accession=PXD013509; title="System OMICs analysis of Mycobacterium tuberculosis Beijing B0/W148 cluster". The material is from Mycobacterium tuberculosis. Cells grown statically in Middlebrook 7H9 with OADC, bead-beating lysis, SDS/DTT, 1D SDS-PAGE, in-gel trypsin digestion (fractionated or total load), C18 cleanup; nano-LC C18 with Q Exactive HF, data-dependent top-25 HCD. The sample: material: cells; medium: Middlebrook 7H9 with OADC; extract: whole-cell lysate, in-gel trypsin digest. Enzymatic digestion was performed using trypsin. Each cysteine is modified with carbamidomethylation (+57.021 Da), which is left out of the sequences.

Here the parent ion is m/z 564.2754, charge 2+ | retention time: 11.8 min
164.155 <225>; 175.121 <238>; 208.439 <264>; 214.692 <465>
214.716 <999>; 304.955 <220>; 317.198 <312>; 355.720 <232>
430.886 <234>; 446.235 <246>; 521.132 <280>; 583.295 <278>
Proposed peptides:
1. LDTTNHEAAR	0.90
Mods: none; Monoisotopic mass: 1126.5367 Da; Bonds covered: 4 of 9; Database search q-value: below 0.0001
Peak annotations:
175.121: y(1)
317.198: y(3)
446.235: y(4)
583.295: y(5)